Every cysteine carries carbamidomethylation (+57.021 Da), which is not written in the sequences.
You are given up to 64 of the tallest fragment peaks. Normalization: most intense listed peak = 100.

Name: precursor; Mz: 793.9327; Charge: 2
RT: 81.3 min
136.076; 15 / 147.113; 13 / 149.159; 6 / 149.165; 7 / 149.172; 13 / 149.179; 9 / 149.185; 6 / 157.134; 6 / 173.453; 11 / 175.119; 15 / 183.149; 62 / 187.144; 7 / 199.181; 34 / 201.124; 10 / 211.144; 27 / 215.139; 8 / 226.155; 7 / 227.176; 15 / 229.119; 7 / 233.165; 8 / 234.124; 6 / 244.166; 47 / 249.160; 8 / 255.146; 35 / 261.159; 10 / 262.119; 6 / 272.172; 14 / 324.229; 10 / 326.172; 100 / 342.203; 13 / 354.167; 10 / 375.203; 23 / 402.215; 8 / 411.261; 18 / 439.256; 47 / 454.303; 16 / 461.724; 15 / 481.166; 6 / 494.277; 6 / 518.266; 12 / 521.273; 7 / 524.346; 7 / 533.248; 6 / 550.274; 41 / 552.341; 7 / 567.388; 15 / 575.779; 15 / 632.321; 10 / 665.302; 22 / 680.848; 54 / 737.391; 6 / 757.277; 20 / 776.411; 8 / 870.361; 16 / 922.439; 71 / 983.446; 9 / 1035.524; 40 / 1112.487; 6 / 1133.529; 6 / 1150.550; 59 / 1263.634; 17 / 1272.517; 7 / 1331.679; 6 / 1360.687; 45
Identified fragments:
175.119,y1 +R
550.274,y4 +NFN
665.302,y5 +D
922.439,y7 +KE
461.724,y7²⁺
1035.524,y8 +I
518.266,y8²⁺
1150.550,y9 +D
575.779,y9²⁺
1263.634,y10 +I
632.321,y10²⁺
1360.687,y11 +P
680.848,y11²⁺
737.391,y12²⁺ +L
227.176,b2 +IL
324.229,b3 +P
552.341,b5 +ID
533.248,y4-NH3
1133.529,y9-NH3
199.181,a2
524.346,a5
183.149,internal LP-CO
201.124,internal ID-CO
211.144,internal LP
229.119,internal ID
234.124,internal NF-CO
262.119,internal NF
326.172,internal PID
342.203,internal IDI
439.256,internal LPID
Interpretation: ILPIDIKEDNFNR - 0.99
Elemental formula: C71H115N19O22; Calculated monoisotopic mass: 1585.8464 Da; Taxon: Fusobacterium nucleatum

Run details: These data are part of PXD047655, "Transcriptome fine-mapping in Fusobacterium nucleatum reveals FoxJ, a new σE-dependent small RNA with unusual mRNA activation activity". Material from Fusobacterium nucleatum subsp. nucleatum ATCC 23726 was analysed. Recorded for this sample: strain: ATCC 23726; material: cells; genome: NZ_CP028109.1. Peptides were produced with trypsin as the protease. How were the spectra acquired? On Orbitrap Fusion, using HCD.